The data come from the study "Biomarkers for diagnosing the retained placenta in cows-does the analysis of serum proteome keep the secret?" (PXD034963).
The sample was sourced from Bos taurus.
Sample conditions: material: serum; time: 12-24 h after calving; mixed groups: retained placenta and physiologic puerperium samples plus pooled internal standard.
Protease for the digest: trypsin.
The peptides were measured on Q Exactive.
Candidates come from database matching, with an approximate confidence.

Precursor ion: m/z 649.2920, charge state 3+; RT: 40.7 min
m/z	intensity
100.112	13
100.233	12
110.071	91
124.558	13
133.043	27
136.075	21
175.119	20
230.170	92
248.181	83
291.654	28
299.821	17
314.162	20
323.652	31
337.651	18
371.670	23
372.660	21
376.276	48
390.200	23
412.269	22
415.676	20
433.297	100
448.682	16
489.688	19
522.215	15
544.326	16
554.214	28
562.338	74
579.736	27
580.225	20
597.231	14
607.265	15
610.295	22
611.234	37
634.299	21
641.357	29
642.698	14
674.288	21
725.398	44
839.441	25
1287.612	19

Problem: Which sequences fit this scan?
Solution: (tmt)-C(cam)M(ox)HC(cam)SGENYEGK(tmt), almost certain, 98%

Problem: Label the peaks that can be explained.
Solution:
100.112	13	unknown
100.233	12	unknown
110.071	91	immonium H
124.558	13	unknown
133.043	27	immonium C(cam)
136.075	21	immonium Y
175.119	20	unknown
230.170	92	tag ion
248.181	83	unknown
291.654	28	unknown
299.821	17	unknown
314.162	20	unknown
323.652	31	unknown
337.651	18	b3²⁺
371.670	23	unknown
372.660	21	unknown
376.276	48	y1
390.200	23	b1
412.269	22	unknown
415.676	20	unknown
433.297	100	y2
448.682	16	unknown
489.688	19	b6²⁺
522.215	15	unknown
544.326	16	y3-H2O
554.214	28	b7²⁺
562.338	74	y3
579.736	27	unknown
580.225	20	unknown
597.231	14	unknown
607.265	15	unknown
610.295	22	b3-CH4SO
611.234	37	b8²⁺
634.299	21	unknown
641.357	29	unknown
642.698	14	unknown
674.288	21	b3
725.398	44	y4
839.441	25	y5
1287.612	19	unknown

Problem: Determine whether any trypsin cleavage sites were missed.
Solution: Missed sites: 0.

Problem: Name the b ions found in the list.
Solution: b1, b3, b6, b7 and b8.

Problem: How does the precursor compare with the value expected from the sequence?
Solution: Referenced to the computed m/z of 649.2917, the error is +0.4 ppm.

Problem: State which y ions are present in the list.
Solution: y1, y2, y3, y4 and y5.